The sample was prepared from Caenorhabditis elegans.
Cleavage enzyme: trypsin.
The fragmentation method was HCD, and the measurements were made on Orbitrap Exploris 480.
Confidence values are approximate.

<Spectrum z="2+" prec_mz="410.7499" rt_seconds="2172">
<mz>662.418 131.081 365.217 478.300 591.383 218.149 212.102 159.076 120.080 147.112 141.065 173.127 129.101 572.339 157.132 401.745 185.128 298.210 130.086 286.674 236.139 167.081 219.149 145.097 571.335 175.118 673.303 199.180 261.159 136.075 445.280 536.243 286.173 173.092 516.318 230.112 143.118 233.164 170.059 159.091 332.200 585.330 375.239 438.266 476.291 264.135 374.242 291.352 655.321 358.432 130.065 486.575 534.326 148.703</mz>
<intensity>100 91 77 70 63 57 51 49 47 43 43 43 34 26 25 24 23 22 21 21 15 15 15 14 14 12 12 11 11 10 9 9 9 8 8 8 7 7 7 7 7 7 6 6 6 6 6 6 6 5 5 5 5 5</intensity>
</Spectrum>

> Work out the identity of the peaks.
120.080 [imm(F)]; 129.101 [y1-18]; 130.086 [y1-17]; 131.081 [a2]; 141.065 [b2-18]; 145.097 [int TA-28]; 147.112 [y1]; 157.132 [int AL-28]; 159.076 [b2]; 173.092 [int TA]; 185.128 [int AL]; 212.102 [b3-18]; 218.149 [y2]; 230.112 [b3]; 233.164 [int LF-28]; 261.159 [int LF]; 286.173 [int TAL]; 298.210 [int ALL]; 365.217 [y3]; 374.242 [int LLF]; 401.745 [parent-18(2+)]; 438.266 [b5-18]; 445.280 [int ALLF]; 478.300 [y4]; 591.383 [y5]; 662.418 [y6]

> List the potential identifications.
GTALLFAK (99%)

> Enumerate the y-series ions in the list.
y1, y2, y3, y4, y5 and y6.

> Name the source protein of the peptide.
DeHydrogenases, Short chain (CELE_Y47G6A.21, Q9BL81), residues 16 to 23.